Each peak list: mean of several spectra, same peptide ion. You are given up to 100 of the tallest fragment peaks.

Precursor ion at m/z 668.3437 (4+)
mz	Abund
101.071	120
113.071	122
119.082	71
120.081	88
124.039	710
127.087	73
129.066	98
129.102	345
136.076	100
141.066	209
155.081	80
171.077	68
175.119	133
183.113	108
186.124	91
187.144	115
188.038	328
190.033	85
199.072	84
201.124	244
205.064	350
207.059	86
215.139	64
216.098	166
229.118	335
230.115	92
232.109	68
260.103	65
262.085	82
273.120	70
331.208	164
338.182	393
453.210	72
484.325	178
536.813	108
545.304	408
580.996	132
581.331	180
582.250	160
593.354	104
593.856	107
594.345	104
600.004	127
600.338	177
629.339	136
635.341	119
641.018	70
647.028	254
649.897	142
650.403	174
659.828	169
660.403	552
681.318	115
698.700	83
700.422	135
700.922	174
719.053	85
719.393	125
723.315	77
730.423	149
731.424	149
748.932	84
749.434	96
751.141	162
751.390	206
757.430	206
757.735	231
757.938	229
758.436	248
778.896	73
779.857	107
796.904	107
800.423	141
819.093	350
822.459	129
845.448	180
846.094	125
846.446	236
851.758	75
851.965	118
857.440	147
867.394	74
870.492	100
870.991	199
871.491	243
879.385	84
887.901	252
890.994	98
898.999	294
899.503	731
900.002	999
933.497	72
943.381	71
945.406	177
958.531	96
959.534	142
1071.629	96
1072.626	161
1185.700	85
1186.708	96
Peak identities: 660.403 -> y12 2+, 545.304 -> y5, 819.093 -> y22 3+, 216.098 -> b2, 331.208 -> y3, 175.119 -> y1, 719.393 -> y19 3+ isotope, 101.071 -> imm. Q, 136.076 -> imm. Y, 719.053 -> y19 3+, 199.072 -> b2-NH3, 273.120 -> b3
Likeliest peptide: TNGQDVNMRGYDHRGVLVLVDGVR
Reliability: probable, 90%
Formula: C112H184N38O36S; Calculated monoisotopic mass: 2669.3456 Da; Intensity explained: 14%; Order taken from the database: T1-N2, Q4-D5, V6-D12, H13-L19, V20-D21, G22-V23

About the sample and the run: Sample source (organism): Escherichia coli. MS2 fragmentation method: HCD.